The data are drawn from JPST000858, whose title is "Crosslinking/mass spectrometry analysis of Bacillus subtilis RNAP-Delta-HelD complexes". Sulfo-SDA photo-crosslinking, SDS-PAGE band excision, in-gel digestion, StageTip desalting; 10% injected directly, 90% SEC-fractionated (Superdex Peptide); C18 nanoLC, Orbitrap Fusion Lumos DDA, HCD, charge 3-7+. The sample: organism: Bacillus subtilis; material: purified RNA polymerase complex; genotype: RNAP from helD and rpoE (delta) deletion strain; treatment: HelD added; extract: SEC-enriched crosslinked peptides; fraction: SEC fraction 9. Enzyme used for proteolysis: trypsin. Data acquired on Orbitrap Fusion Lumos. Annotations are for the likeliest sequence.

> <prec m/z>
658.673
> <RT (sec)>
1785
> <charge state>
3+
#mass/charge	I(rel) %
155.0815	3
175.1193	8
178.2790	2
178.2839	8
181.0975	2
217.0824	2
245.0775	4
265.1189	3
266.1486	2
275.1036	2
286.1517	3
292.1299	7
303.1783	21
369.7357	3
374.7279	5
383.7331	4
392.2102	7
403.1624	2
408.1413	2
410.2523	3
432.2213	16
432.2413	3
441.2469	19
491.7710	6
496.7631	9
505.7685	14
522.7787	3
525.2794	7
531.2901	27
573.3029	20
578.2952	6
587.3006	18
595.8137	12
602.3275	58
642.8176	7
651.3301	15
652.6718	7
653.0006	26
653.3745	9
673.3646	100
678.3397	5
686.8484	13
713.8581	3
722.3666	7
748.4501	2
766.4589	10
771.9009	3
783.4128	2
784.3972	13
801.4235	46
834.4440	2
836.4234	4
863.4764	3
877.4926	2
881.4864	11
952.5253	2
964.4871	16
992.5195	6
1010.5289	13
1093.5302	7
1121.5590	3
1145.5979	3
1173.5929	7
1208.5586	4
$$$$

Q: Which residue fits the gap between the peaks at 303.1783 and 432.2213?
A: Observed difference: 129.0430. Matching residue: glutamate (E). Residue mass: 129.0426.

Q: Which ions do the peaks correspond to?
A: 175.1193 -> y1 +R, 303.1783 -> y2 +Q, 432.2213 -> y3 +E, 531.2901 -> y4 +V, 266.1486 -> y4 2+, 602.3275 -> y5 +A, 673.3646 -> y6 +A, 801.4235 -> y7 +Q, 964.4871 -> y8 +Y, 1093.5302 -> y9 +E, 1208.5586 -> y10 +D, 155.0815 -> b2 +GP, 410.2523 -> b4 +VR, 525.2794 -> b5 +D, 653.3745 -> b6 +K, 766.4589 -> b7 +L, 383.7331 -> b7 2+, 881.4864 -> b8 +D, 441.2469 -> b8 2+, 1010.5289 -> b9 +E, 505.7685 -> b9 2+, 1173.5929 -> b10 +Y, 587.3006 -> b10 2+, 651.3301 -> b11 2+ +Q, 686.8484 -> b12 2+ +A, 722.3666 -> b13 2+ +A, 771.9009 -> b14 2+ +V, 836.4234 -> b15 2+ +E, 286.1517 -> y2-NH3, 783.4128 -> y7-H2O, 784.3972 -> y7-NH3, 392.2102 -> y7-H2O 2+, 748.4501 -> b7-H2O, 374.7279 -> b7-H2O 2+, 863.4764 -> b8-H2O, 432.2413 -> b8-H2O 2+, 992.5195 -> b9-H2O, 496.7631 -> b9-H2O 2+, 578.2952 -> b10-H2O 2+, 642.8176 -> b11-NH3 2+, 678.3397 -> b12-NH3 2+, 713.8581 -> b13-NH3 2+, 1145.5979 -> a10, 652.6718 -> precursor-H2O 3+, 653.0006 -> precursor-NH3 3+, 217.0824 -> int(DE-CO), 245.0775 -> int(DE), 292.1299 -> int(YQ), 408.1413 -> int(DEY)

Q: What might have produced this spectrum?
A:
1. GPVRDKLDEYQAAVEQR - 0.99